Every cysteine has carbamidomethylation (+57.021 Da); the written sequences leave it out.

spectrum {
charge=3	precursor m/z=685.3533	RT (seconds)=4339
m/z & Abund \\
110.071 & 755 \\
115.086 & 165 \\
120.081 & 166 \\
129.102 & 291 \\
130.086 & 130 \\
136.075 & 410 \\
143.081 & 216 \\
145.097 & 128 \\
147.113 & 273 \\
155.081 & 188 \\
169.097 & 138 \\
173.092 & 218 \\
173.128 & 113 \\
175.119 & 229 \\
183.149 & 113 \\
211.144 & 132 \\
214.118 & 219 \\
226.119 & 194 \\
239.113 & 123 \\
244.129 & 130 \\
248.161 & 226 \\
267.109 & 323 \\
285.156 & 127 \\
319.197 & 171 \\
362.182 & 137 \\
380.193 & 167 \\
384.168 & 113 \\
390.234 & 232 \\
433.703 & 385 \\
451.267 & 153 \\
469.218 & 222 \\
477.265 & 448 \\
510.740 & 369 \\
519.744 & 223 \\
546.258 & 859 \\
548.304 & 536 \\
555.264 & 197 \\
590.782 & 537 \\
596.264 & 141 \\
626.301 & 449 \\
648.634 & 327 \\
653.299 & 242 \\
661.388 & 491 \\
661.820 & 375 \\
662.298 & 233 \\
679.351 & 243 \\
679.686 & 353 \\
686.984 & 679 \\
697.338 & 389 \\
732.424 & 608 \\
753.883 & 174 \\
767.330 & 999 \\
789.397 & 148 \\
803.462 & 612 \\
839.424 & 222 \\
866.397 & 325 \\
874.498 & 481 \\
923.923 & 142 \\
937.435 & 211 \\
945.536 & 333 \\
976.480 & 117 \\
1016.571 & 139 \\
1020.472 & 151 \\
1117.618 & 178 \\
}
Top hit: HEISEGNVATAAAAALASAATK [99%]
Calculated monoisotopic mass: 2053.0440 Da
Cleavages seen: 18 of 21
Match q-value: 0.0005
Protein match: SWI/SNF complex subunit SMARCC1 (SMARCC1, Q92922)
Protein positions: 859-880
Neutral mass: 2053.038 Da
Peptide ends: one end was not made by the enzyme
Matched peaks: 147.113 [y1]; 248.161 [y2]; 319.197 [y3]; 390.234 [y4]; 477.265 [y5]; 548.304 [y6]; 661.388 [y7]; 732.424 [y8]; 803.462 [y9]; 874.498 [y10]; 945.536 [y11]; 1016.571 [y12]; 1117.618 [y13]; 267.109 [b2]; 380.193 [b3]; 596.264 [b5]; 767.330 [b7]; 384.168 [b7++]; 866.397 [b8]; 433.703 [b8++]; 937.435 [b9]; 469.218 [b9++]; 519.744 [b10++]; 555.264 [b11++]; 590.782 [b12++]; 626.301 [b13++]; 661.820 [b14++]; 697.338 [b15++]; 753.883 [b16++]; 789.397 [b17++]; 129.102 [y1-H2O]; 130.086 [y1-NH3]; 362.182 [b3-H2O]; 1020.472 [b10-H2O]; 510.740 [b10-H2O++]; 546.258 [b11-H2O++]; 239.113 [a2]; 679.351 [prec-H2O+++]; 115.086 [int. AA-CO]; 143.081 [int. AA]; 145.097 [int. AT-CO]; 155.081 [int. AT-H2O]; 173.092 [int. AT]; 214.118 [int. NV]; 226.119 [int. ATA-H2O]; 244.129 [int. ATA]; 285.156 [int. NVA]; 110.071 [immonium H]; 679.686 [prec-H2O+++ isotope]

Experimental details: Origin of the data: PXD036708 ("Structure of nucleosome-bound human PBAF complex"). The sample material stems from Homo sapiens. Conditions of this sample: strain: Expi293F; material: purified recombinant PBAF complex bound to acetylated nucleosome; treatment: DSS cross-linking with ADP-BeF3. The peptides result from digestion with trypsin. Acquired on Q Exactive with HCD.